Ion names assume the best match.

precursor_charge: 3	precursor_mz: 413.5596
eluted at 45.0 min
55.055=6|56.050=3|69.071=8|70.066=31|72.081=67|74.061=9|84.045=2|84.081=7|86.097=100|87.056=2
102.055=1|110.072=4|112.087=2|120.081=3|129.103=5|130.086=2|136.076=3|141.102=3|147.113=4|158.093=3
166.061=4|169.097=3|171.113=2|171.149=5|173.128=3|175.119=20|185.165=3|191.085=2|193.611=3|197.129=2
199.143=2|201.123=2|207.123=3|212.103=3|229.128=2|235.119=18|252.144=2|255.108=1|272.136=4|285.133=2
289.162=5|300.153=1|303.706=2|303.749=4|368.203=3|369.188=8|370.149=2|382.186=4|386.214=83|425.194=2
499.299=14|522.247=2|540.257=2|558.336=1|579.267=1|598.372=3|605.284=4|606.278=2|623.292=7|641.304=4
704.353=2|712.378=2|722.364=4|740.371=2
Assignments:
| m/z | ion |
|---|---|
| 70.066 | imm P |
| 72.081 | imm V |
| 74.061 | imm T |
| 86.097 | imm L/I |
| 87.056 | imm N |
| 110.072 | imm H |
| 112.087 | imm R-NH3 |
| 120.081 | imm F |
| 158.093 | y1-NH3+ |
| 173.128 | internal TV-CO |
| 175.119 | y1+ |
| 193.611 | y3++ |
| 201.123 | internal TV |
| 207.123 | a2+ |
| 212.103 | internal PN |
| 235.119 | b2+ |
| 272.136 | y2-NH3+ |
| 285.133 | internal HF |
| 289.162 | y2+ |
| 368.203 | y3-H2O+ |
| 369.188 | y3-NH3+ |
| 382.186 | b3+ |
| 386.214 | y3+ |
| 499.299 | y4+ |
| 522.247 | b5-H2O+ |
| 540.257 | b5+ |
| 598.372 | y5+ |
| 623.292 | b6-H2O+ |
| 641.304 | b6+ |
| 712.378 | a7+ |
| 722.364 | b7-H2O+ |
| 740.371 | b7+ |
Assignment: PHFGTTVIPNR
Assignment confidence: 0.99
Monoisotopic mass: 1237.6568 Da; Precursor error: +0.2 ppm; Share of listed intensity explained: 82%; Cleavages seen: 8 of 10; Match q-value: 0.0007; Protein: DNA-directed RNA polymerase subunit beta (rpoB, A0A3F3HHE0); Protein's organism: Fructobacillus tropaeoli; Neutral mass: 1237.657 Da; Order taken from the database: P1-H2, G4-T5

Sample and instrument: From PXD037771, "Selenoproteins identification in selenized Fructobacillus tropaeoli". Species: Fructobacillus tropaeoli. The study examines how the lactic acid bacterium Fructobacillus tropaeoli CRL 2034 makes selenoproteins. Cells were grown with 0 or 5 ppm selenium, and their cell-free extracts were separated by size-exclusion chromatography with selenium detection by ICP-MS. The main selenium peak was then digested and analysed by shotgun proteomics. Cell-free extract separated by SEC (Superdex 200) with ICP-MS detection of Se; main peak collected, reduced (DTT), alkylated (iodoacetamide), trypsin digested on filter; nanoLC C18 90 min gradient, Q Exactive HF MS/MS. The sample was digested using trypsin. The measurements used Q Exactive HF as the mass spectrometer and HCD for fragmentation.